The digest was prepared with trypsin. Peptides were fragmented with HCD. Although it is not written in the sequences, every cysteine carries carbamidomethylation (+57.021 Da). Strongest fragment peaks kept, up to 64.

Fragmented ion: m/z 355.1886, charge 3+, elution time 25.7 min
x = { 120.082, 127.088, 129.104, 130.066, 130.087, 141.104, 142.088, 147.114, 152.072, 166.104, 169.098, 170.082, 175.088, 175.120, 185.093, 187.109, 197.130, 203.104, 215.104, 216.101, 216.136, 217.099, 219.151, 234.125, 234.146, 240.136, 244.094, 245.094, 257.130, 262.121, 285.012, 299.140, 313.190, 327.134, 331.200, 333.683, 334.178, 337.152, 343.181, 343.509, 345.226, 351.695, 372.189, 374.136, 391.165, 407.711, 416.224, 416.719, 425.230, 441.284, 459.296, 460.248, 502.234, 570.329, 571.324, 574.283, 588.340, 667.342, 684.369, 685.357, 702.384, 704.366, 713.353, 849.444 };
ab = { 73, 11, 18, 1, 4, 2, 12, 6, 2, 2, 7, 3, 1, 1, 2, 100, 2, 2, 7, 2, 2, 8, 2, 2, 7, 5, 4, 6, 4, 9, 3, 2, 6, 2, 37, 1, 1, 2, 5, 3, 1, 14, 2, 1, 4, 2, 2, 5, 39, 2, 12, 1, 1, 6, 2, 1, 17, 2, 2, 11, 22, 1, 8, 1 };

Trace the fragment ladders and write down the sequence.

The 3+ precursor at m/z 355.1886 corresponds to a neutral mass of 1062.544 Da.

y ladder from the C-terminus, baseline water + proton = 19.018:
y1 147.114: +128.096 = K
y2 234.146: +87.032 = S
y3 331.200: +97.054 = P
y4 459.296: +128.096 = K
y5 588.340: +129.044 = E
y6 702.384: +114.044 = N
From the last y ion to the whole peptide (MH+): 361.17 = an unassigned stretch

From these steps alone: [361.17 Da]NEKPSK.

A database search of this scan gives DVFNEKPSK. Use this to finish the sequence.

361.17: DVF, 361.164 by calculation
The whole peptide comes to 1062.535 Da, against 1062.544 measured.

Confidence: confident
Fragment assignments: 147.114: y1; 234.146: y2; 331.200: y3; 166.104: y3²⁺; 459.296: y4; 588.340: y5; 702.384: y6; 351.695: y6²⁺; 425.230: y7²⁺; 215.104: b2; 129.104: y1-H2O; 130.087: y1-NH3; 216.136: y2-H2O; 313.190: y3-H2O; 441.284: y4-H2O; 570.329: y5-H2O; 684.369: y6-H2O; 685.357: y6-NH3; 343.181: y6-NH3²⁺; 416.224: y7-H2O²⁺; 416.719: y7-NH3²⁺; 187.109: a2; 334.178: a3; 185.093: internal PS; 216.101: internal NE-CO; 234.125: internal FN-CO; 244.094: internal NE; 262.121: internal FN; 372.189: internal NEK; 391.165: internal FNE; 120.082: imm(F)